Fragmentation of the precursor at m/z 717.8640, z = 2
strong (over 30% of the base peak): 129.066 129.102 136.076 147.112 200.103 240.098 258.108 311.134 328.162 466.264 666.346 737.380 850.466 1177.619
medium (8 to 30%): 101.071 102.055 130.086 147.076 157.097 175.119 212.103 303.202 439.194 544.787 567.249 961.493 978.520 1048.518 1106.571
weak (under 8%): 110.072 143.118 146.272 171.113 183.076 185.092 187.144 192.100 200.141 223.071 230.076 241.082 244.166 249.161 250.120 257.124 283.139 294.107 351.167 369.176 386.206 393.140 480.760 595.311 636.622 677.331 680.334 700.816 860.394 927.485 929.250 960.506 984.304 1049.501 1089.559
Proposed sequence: EQAQQLAAEYGVK
Certainty: 0.99
Alternative assignments: none close
Elemental formula: C62H99N17O22
Monoisotopic mass: 1433.7151 Da
Precursor mass error: -1.1 ppm
Explained intensity: 74%
From protein: Uncharacterized protein (TRIADDRAFT_35761, B3RU29)
Order not fixed by the main ion series: E1-Q2, A3-Q4, G11-V12
Peak labels: 101.071 -> imm(Q), 102.055 -> a1+, 129.102 -> y1-H2O+, 130.086 -> y1-NH3+, 136.076 -> imm(Y), 147.112 -> y1+, 157.097 -> int GV, 200.103 -> int QA, 240.098 -> b2-H2O+, 241.082 -> b2-NH3+, 257.124 -> int QQ, 258.108 -> b2+, 303.202 -> y3+, 311.134 -> b3-H2O+, 328.162 -> int QAQ, 439.194 -> b4-H2O+, 466.264 -> y4+, 480.760 -> y9-H2O++, 544.787 -> y10-H2O++, 567.249 -> b5-H2O+, 595.311 -> y5+, 666.346 -> y6+, 680.334 -> b6-H2O+, 737.380 -> y7+, 850.466 -> y8+, 960.506 -> y9-H2O+, 961.493 -> y9-NH3+, 978.520 -> y9+, 1089.559 -> y10-NH3+, 1177.619 -> y11+

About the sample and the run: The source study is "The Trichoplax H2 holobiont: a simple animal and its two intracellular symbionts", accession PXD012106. Taxonomy: Trichoplax sp. H2. Recorded for this sample: material: whole animals. Protease for the digest: trypsin. How were the spectra acquired? On Q Exactive, using HCD.